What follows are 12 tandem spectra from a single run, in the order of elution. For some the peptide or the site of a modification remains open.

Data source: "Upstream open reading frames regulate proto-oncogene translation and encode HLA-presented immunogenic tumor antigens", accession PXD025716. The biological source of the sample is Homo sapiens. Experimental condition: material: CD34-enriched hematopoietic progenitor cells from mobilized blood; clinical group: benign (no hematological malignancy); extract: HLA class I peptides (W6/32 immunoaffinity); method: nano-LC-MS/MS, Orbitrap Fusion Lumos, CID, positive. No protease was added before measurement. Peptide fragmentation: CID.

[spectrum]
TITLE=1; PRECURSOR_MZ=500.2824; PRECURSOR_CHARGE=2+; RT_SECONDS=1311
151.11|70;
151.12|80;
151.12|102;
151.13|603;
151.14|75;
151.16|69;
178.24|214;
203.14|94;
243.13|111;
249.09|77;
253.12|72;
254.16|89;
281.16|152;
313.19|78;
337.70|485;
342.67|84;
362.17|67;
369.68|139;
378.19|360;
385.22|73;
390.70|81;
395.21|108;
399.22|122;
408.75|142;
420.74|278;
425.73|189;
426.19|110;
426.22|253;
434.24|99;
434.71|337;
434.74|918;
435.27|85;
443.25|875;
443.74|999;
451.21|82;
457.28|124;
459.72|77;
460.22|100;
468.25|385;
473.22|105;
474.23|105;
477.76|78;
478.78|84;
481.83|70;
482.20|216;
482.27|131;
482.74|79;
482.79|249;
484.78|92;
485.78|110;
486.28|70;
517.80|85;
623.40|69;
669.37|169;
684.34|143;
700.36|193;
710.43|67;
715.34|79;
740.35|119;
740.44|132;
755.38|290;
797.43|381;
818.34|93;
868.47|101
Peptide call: not identified

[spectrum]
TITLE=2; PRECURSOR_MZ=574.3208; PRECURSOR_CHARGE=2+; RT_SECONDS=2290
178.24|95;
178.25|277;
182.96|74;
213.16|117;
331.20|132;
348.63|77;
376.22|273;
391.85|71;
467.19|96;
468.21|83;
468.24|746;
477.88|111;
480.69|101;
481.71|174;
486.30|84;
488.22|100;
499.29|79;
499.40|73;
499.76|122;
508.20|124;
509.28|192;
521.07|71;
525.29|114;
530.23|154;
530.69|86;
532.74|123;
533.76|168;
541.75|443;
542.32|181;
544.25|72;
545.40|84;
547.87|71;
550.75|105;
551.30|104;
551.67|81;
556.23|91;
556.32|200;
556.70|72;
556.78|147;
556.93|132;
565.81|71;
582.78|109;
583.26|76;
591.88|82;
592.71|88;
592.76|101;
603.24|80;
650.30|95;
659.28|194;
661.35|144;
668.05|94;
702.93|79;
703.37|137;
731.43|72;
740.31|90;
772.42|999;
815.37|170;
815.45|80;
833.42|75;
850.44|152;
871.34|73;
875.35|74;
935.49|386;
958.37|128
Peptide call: VLYPEGIQTK
ID confidence: 45%
Not ruled out: none close
Ions assigned: 213.16 is b2, 376.22 is b3, 468.24 is y8++, 565.81 is precursor-NH3++, 772.42 is b7, 935.49 is y8

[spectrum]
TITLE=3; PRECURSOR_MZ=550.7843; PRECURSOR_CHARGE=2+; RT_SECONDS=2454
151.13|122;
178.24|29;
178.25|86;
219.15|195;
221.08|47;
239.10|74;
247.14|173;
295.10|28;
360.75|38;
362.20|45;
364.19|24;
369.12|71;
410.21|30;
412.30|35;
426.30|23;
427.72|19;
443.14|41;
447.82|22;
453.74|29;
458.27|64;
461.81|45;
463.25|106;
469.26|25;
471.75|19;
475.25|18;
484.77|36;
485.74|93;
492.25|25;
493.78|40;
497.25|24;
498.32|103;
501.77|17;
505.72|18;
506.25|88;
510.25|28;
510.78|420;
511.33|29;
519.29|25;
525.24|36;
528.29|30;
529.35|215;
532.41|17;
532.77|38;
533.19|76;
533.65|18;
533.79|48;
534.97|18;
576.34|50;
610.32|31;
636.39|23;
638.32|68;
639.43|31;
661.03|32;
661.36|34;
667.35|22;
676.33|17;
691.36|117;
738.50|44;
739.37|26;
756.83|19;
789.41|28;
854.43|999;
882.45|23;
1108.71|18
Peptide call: unidentified

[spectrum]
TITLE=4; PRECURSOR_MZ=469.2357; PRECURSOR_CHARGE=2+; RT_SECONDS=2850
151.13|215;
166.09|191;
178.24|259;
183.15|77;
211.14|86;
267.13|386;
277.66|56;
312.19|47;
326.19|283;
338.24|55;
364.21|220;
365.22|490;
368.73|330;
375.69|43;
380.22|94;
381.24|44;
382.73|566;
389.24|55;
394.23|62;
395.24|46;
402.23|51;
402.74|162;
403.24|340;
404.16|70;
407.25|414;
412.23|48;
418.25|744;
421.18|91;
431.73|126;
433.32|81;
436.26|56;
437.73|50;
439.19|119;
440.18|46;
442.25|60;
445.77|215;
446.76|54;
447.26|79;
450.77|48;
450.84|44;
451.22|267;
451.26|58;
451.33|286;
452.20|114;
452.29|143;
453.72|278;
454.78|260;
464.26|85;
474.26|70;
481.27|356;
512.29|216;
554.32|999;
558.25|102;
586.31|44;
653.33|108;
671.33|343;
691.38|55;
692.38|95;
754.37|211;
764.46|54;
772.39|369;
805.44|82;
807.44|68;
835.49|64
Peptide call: GPSSQTLTF
ID confidence: 85%
Not ruled out: none close
Theoretical neutral mass: 936.4553 Da | Matched intensity: 21%
Ions assigned: 166.09 is y1, 267.13 is y2, 380.22 is y3, 439.19 is b5-H2O, 440.18 is b5-NH3, 481.27 is y4, 558.25 is b6, 653.33 is b7-H2O, 671.33 is b7, 754.37 is b8-H2O, 772.39 is b8

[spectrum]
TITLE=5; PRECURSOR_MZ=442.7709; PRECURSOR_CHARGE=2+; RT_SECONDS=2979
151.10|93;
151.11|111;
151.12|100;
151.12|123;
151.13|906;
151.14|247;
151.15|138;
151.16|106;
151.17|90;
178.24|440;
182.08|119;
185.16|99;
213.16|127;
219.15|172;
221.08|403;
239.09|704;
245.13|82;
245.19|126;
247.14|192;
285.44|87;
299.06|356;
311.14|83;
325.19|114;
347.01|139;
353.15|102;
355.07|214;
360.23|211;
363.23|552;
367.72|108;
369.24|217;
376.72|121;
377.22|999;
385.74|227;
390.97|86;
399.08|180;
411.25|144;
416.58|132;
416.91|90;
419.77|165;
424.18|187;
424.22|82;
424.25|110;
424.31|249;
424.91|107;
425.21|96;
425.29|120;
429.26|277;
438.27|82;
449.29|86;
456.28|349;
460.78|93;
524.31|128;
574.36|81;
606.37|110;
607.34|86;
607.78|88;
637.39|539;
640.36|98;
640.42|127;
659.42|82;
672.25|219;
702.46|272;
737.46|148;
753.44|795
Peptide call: FPARAPLL
ID confidence: 55%
Not ruled out: none close
Ions assigned: 245.13 is b2, 245.19 is y2, 369.24 is y7++, 377.22 is b7++, 640.36 is b6, 640.42 is y6, 737.46 is y7, 753.44 is b7

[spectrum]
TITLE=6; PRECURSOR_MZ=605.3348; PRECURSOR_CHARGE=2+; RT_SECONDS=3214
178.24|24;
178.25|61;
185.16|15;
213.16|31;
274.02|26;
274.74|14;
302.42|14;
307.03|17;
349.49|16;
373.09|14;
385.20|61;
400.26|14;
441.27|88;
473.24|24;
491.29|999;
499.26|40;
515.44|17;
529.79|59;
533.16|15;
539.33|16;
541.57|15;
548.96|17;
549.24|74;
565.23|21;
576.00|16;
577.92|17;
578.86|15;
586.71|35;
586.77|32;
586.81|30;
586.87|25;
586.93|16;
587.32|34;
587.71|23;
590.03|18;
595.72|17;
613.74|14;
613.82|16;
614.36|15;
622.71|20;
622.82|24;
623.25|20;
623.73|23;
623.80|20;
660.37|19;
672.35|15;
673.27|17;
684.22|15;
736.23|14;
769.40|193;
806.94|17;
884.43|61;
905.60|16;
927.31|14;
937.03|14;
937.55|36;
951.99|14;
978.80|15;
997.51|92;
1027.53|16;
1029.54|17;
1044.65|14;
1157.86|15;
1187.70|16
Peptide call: IVIDPPWQNK
ID confidence: 90%
Not ruled out: none close
Theoretical neutral mass: 1208.6554 Da | Matched intensity: 22%
Ions assigned: 185.16 is a2, 213.16 is b2, 385.20 is y6++, 441.27 is b4, 499.26 is y8++, 672.35 is y5, 769.40 is y6, 884.43 is y7, 997.51 is y8

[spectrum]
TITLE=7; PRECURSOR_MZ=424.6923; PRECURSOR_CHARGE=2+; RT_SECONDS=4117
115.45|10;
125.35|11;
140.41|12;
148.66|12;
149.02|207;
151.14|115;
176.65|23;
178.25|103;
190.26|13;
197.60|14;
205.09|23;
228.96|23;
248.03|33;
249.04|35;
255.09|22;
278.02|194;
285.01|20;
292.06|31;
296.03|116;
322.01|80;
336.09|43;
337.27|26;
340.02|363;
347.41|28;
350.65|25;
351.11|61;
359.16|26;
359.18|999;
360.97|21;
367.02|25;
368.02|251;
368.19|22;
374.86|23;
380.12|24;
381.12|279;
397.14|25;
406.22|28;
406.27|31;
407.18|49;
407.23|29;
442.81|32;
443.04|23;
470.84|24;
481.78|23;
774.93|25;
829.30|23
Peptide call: unknown

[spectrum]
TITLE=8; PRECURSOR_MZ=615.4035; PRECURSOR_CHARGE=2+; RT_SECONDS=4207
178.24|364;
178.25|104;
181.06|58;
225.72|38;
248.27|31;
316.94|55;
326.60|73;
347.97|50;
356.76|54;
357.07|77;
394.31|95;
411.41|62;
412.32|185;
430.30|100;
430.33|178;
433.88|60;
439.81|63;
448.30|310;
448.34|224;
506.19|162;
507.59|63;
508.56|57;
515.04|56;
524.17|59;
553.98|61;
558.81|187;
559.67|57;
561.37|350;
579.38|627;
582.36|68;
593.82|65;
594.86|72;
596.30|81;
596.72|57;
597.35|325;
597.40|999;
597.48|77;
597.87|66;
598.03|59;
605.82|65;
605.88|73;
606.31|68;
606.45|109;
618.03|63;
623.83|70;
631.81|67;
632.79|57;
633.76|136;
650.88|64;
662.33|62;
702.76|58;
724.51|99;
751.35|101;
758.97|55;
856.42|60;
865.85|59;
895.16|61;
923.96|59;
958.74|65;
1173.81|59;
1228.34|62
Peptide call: none found

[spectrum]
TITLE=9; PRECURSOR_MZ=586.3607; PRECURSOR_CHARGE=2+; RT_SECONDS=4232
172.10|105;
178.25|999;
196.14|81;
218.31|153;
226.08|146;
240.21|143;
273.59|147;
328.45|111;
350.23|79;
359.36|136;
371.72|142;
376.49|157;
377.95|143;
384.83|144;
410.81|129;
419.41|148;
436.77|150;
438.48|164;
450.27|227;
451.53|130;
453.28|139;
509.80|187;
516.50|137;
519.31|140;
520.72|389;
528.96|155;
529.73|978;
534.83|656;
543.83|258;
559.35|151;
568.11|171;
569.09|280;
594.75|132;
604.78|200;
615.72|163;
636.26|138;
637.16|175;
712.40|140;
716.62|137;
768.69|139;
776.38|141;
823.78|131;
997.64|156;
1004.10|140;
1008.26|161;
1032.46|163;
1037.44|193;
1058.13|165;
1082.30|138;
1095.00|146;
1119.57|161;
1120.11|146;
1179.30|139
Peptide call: unassigned

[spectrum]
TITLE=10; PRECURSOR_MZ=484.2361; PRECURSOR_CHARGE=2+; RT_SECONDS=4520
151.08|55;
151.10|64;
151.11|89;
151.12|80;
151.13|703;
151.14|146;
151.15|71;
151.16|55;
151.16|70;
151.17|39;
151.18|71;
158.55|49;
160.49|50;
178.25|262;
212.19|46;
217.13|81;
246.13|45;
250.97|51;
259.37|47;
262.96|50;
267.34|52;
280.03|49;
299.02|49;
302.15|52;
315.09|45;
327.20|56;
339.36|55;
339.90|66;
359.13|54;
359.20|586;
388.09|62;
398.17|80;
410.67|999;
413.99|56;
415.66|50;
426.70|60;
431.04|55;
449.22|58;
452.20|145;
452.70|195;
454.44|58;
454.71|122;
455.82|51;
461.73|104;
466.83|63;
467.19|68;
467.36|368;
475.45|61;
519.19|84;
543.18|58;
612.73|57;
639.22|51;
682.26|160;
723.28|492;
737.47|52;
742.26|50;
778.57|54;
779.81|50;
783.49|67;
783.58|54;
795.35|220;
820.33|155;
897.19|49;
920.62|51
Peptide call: unassigned

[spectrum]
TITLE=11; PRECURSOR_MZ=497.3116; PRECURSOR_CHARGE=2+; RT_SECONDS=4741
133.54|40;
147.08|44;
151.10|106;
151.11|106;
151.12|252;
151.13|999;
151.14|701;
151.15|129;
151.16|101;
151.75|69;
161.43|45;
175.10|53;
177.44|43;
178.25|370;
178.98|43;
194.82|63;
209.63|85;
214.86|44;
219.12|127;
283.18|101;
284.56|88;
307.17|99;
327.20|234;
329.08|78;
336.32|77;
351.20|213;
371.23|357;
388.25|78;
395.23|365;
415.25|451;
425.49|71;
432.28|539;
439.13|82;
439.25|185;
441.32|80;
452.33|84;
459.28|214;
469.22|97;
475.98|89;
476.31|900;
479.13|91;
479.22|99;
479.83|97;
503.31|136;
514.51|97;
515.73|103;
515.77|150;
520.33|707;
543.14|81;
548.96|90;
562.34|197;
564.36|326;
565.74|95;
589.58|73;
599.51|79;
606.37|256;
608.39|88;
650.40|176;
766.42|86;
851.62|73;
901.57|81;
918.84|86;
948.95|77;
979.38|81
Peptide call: no peptide assigned

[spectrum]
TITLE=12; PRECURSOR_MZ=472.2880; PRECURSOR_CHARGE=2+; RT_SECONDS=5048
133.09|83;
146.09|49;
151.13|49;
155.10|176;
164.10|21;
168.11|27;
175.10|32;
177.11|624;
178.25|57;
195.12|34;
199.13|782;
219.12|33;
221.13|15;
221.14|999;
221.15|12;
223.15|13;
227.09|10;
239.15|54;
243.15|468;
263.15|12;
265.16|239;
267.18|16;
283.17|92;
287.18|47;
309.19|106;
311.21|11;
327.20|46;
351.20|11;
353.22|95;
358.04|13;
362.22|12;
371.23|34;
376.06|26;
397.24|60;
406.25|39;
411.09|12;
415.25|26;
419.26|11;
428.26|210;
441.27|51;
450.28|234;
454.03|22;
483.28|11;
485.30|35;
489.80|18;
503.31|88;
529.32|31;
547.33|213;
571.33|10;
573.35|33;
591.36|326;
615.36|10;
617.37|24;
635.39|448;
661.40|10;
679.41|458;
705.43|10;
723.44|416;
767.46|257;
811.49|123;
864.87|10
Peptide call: no confident match